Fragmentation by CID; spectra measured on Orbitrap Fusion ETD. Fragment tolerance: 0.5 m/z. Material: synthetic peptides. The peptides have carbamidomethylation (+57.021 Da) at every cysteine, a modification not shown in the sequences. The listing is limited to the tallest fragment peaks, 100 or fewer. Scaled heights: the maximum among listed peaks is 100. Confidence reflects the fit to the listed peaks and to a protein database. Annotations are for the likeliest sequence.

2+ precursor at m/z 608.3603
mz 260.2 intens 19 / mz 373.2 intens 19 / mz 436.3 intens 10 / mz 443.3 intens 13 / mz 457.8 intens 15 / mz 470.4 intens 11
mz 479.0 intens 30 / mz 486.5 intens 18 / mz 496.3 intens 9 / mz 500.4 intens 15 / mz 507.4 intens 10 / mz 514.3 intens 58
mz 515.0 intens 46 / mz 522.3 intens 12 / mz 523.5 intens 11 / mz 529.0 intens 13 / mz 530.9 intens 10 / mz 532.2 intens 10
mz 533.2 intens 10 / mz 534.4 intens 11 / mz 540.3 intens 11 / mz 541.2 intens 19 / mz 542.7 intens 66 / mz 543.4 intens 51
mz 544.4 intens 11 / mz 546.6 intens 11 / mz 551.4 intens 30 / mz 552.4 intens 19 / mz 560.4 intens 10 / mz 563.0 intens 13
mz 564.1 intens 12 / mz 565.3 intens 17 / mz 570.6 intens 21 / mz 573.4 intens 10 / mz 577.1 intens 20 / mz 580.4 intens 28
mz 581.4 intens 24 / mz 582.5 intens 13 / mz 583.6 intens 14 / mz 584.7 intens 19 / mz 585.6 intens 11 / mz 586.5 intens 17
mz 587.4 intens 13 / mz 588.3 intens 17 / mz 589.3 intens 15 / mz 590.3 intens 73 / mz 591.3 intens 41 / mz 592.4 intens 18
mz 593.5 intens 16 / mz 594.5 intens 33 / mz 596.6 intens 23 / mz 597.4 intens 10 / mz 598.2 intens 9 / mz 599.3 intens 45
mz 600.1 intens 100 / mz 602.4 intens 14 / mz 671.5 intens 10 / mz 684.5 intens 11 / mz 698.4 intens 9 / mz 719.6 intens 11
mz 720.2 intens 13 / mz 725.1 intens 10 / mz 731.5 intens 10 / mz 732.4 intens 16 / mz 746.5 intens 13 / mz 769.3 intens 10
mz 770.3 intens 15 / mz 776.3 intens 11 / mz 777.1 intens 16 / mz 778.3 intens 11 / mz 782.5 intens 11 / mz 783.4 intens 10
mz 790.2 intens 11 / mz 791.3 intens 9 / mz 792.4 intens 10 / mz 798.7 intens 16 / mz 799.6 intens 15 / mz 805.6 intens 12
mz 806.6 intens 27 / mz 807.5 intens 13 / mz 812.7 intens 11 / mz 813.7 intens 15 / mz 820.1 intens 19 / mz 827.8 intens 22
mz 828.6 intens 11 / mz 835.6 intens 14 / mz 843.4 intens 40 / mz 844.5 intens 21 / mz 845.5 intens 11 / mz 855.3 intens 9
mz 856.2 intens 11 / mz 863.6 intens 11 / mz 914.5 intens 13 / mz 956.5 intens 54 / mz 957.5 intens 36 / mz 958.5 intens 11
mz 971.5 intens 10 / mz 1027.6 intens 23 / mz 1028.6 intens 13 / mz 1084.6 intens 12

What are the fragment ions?
260.2  y3
373.2  y4
746.5  y7
470.4  b4
843.4  b7
956.5  b8
1027.6  b9
514.3  b9(2+)
1084.6  b10
542.7  b10(2+) or y10-H2O(2+)
599.3  precursor-H2O(2+)
844.5  b7 iso1
957.5  b8 iso1
1028.6  b9 iso1

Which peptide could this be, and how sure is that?
LAERPYIIAGL (prob. 99%)

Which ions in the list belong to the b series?
b4, b7, b8, b9 and b10.

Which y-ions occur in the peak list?
y3, y4 and y7.

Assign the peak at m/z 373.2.
Ion y4 is the peak at m/z 373.2: the last 4 residues (IAGL), charge 1+.